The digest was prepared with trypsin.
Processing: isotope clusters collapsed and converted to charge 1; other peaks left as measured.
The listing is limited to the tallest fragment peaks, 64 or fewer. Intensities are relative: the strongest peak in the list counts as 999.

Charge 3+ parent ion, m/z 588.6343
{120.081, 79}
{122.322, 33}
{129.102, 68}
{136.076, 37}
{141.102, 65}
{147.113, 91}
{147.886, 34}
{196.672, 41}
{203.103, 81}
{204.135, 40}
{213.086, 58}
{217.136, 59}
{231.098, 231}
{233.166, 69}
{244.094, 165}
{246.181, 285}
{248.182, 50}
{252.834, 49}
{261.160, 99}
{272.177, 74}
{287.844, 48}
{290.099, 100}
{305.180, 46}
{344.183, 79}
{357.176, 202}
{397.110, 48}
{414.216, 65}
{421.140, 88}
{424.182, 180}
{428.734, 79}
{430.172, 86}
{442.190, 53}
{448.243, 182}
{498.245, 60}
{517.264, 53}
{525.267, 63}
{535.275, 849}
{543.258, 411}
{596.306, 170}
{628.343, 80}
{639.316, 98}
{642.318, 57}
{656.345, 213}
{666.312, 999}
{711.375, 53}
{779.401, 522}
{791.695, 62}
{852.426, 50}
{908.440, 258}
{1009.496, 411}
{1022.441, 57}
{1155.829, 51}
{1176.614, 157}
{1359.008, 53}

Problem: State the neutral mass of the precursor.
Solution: It comes to 1762.881 Da, via (m/z − 1.00728) × 3.

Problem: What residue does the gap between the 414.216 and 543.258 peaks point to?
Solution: The residue matching the gap of 129.042 is glutamate (E), residue mass 129.043.

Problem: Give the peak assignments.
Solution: y(1) at 147.113, y(2) at 246.181, y(4) at 448.243, y(5) at 535.275, y(6) at 666.312, y(7) at 779.401, y(8) at 908.440, y(9) at 1009.496, b(3) at 414.216, b(4) at 543.258, b(5) at 656.345, y(1)-H2O at 129.102, y(3)-NH3 at 344.183, y(5)-H2O at 517.264, b(5)-NH3 at 639.316, a(2) at 272.177, TE-CO internal at 203.103, TE-H2O internal at 213.086, TE internal at 231.098, NE internal at 244.094, SSD internal at 290.099, NEI internal at 357.176, MSSD internal at 421.140, WNE internal at 430.172

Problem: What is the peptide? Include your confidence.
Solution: LWNEIVTELMSSDVK 99%

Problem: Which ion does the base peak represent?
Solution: Ion y(6) is the peak at m/z 666.312: the last 6 residues (MSSDVK), charge 1+.

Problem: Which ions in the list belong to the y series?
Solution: y1, y2, y4, y5, y6, y7, y8 and y9.